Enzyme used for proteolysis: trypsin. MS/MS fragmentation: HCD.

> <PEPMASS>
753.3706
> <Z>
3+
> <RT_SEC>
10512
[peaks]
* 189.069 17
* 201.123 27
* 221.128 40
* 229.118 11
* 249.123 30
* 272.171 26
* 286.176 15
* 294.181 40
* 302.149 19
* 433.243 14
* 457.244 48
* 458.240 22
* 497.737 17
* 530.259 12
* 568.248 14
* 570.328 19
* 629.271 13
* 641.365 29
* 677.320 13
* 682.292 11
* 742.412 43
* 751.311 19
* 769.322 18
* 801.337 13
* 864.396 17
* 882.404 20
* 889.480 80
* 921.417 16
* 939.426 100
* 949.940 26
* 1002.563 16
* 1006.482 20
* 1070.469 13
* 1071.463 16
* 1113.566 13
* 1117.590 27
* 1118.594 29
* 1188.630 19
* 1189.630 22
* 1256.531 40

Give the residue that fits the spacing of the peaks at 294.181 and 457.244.
The residue mass of tyrosine (Y) is 163.063, which matches the gap of 163.063.

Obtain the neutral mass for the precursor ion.
Evaluating 3 × (m/z − 1.00728) gives 2257.090 Da.

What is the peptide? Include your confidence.
ANSGHTGGSLGMADIFTALYFK - very high, 99%

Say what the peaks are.
939.426 [b11]; 889.480 [y7]; 457.244 [y3]; 742.412 [y6]; 221.128 [internal-FT-28]; 294.181 [y2]; 1256.531 [b14]; 249.123 [internal-FT]; 1118.594 [y9 M+1]; 641.365 [y5]; 1117.590 [y9]; 201.123 [internal-SL]; 1189.630 [y10 M+1]; 882.404 [b10]; 570.328 [y4]; 751.311 [b9-18]; 1188.630 [y10]; 769.322 [b9]; 189.069 [internal-GM]; 864.396 [b10-18]; 1002.563 [y8]; 921.417 [b11-18]; 1071.463 [b12 M+1]; 286.176 [internal-TAL]; 568.248 [b6]; 433.243 [internal-IFTA]; 1070.469 [b12]; 682.292 [b8]; 229.118 [internal-DI]

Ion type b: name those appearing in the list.
b6, b8, b9, b10, b11, b12 and b14.

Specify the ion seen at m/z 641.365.
That's y5 at m/z 641.365, in other words the last 5 residues (ALYFK), charge 1+.

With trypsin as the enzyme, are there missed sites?
None.

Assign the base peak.
You are looking at b11 at m/z 939.426, which corresponds to the first 11 residues (ANSGHTGGSLG), charge 1+.